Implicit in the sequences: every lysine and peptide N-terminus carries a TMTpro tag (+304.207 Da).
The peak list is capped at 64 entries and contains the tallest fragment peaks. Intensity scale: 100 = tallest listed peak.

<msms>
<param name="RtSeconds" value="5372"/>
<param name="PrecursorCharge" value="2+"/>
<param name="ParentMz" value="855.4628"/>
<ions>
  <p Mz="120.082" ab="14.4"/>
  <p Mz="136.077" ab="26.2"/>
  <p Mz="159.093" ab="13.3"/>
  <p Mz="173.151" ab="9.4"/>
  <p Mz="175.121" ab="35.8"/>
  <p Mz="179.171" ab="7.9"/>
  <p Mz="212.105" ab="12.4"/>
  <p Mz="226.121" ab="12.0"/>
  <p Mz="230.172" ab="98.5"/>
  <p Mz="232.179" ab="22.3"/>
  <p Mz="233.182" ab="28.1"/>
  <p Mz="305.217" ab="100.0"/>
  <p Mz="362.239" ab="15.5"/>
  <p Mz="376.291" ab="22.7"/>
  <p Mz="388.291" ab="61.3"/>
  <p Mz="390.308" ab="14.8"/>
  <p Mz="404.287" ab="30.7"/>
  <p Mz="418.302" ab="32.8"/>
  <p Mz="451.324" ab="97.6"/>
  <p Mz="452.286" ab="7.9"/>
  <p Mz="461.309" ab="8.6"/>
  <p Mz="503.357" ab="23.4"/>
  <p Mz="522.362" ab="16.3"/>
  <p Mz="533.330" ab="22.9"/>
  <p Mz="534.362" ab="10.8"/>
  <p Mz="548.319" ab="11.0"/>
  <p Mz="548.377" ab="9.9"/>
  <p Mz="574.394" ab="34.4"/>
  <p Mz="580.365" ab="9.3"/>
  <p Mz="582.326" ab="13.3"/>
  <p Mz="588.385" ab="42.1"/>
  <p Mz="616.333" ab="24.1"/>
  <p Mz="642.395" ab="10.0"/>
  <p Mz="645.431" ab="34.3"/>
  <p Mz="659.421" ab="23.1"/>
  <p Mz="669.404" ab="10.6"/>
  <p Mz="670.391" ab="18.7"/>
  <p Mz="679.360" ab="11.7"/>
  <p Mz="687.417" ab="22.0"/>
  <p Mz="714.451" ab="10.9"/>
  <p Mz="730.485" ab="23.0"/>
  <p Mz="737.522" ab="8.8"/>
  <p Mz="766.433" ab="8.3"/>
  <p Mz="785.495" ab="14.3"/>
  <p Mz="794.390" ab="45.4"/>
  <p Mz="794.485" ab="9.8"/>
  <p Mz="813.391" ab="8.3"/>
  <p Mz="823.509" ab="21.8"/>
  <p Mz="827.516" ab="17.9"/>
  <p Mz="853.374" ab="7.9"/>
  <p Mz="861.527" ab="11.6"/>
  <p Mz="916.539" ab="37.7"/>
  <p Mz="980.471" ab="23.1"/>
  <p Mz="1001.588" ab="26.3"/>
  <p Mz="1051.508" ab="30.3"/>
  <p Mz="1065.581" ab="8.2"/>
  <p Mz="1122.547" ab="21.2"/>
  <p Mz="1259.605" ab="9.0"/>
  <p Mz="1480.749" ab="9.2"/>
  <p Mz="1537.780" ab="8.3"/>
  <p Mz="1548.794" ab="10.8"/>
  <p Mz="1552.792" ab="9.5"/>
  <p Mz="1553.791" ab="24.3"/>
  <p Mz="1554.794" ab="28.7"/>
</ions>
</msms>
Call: GWMDWAAHK (secure)
Modifications: only the fixed ones | Formula: C67[13C]14H118N16[15N]4O18S | Error: +6.2 ppm | Backbone bonds with an ion: 8 of 8 | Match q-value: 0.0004
Annotated peaks: 305.217 [tag ion]; 451.324 [y1]; 794.390 [b4]; 588.385 [y2]; 916.539 [y5]; 1051.508 [b6]; 980.471 [b5]; 659.421 [y3]; 1122.547 [b7]; 362.239 [b1]; 159.093 [W immonium]; 679.360 [b3]; 548.319 [b2]; 642.395 [y3-NH3]; 1259.605 [b8]

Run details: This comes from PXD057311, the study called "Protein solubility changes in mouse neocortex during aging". Species: Mus musculus. Recorded for this sample: run type: fraction series; material: neocortex; fraction: basic pH fraction 30. Protease used: trypsin. Instrument and fragmentation method: Orbitrap Exploris 480, HCD.